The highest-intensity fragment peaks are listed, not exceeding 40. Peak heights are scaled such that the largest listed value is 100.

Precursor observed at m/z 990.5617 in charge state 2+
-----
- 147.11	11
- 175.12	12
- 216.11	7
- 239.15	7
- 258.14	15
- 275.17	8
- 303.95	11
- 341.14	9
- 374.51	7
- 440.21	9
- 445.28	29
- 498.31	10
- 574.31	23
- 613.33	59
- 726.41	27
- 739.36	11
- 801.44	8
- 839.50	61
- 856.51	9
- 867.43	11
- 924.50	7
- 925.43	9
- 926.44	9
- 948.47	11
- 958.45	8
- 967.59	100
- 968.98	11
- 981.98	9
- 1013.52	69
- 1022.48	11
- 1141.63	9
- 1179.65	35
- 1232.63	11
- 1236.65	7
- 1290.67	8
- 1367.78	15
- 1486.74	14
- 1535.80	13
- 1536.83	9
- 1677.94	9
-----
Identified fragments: 147.11 (y1) | 275.17 (y2) | 445.28 (y4) | 574.31 (y5) | 801.44 (y7) | 1013.52 (y9) | 1141.63 (y10) | 1367.78 (y12) | 613.33 (b5) | 726.41 (b6) | 839.50 (b7) | 967.59 (b8) | 1179.65 (b10) | 258.14 (y2-NH3) | 1677.94 (y15-NH3) | 341.14 (internal PDQ) | 440.21 (internal PDQV)
Putative peptide: REVIDLLKPDQVEGIQK, probability 99%
Molecular formula: C87H150N24O28 | Calculated mass: 1979.1051 Da | Explained intensity: 69% | Bonds covered: 9 of 16 | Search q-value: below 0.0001 | Protein: Kinectin (KTN1, Q86UP2) | Position in protein: 249-265 | Precursor neutral mass: 1979.109 Da | Order taken from the database: R1-D5, P9-D10, Q11-V12, G14-I15

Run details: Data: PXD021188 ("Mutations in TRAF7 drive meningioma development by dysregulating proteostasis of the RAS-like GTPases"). organism=Homo sapiens. Conditions of this sample: material: primary meningeal cells; extract: tryptic digest, total proteome. Digestion: trypsin. Acquisition instrument: Q Exactive HF.